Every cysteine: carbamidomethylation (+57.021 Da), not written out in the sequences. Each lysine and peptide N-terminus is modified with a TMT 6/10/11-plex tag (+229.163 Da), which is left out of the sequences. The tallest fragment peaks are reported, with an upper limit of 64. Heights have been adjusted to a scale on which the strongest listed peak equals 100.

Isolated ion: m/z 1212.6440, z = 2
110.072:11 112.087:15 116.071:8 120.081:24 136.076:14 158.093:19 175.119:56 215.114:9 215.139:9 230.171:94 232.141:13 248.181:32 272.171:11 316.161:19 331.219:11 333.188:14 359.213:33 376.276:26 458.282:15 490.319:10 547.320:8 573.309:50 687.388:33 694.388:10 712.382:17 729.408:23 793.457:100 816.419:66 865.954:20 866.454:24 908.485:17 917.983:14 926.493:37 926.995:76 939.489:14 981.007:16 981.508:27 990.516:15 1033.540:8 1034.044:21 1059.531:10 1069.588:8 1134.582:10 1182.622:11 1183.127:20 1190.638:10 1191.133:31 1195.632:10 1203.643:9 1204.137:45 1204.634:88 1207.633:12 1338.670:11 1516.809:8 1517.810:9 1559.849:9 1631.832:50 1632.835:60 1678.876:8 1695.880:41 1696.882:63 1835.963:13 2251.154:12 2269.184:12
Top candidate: EVDRPFLMAVEDVFTITGR
ID confidence: 99%
Mods: only the fixed ones | Matched intensity: 79% | Bond coverage: 13 of 18 | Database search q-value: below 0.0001 | From protein: Elongation factor Tu (tuf, P33171) | Observed mass: 2423.273 Da
Peak identities: 112.087 -> imm. R-NH3 | 120.081 -> imm. F | 158.093 -> y1-NH3 | 175.119 -> y1 | 215.114 -> y2-NH3 | 215.139 -> TI internal | 230.171 -> tag ion | 232.141 -> y2 | 316.161 -> y3-NH3 | 331.219 -> a1 | 333.188 -> y3 | 359.213 -> b1 | 458.282 -> b2 | 547.320 -> y5 | 573.309 -> b3 | 694.388 -> y6 | 712.382 -> b4-NH3 | 729.408 -> b4 | 793.457 -> y7 | 816.419 -> b12^2 | 865.954 -> b13^2 | 866.454 -> b13^2 M+1 | 908.485 -> y8 | 917.983 -> y16-NH3^2 | 926.493 -> y16^2 | 926.995 -> y16^2 M+1 | 939.489 -> b14^2 | 981.007 -> b15-H2O^2 | 981.508 -> b15-H2O^2 M+1 | 1033.540 -> y18^2 | 1069.588 -> b7-NH3 | 1203.643 -> precursor-H2O^2 | 1204.137 -> precursor-NH3^2 | 1204.634 -> precursor-NH3^2 M+1 | 1207.633 -> y11 | 1338.670 -> y12 | 1516.809 -> b11 | 1517.810 -> b11 M+1 | 1631.832 -> b12 | 1632.835 -> b12 M+1 | 1695.880 -> y15 | 1696.882 -> y15 M+1

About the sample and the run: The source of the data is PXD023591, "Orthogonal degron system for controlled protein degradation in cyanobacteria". Source organism: Synechococcus elongatus PCC 7942 = FACHB-805. Sample details: strain: PCC 7942; method: TMT labelling, nanoLC-MS/MS Q Exactive HF-X, HCD DDA; mixed conditions: uninduced, 2 h induced, 4 h induced degron system (3 replicates each). Protein cleavage by trypsin.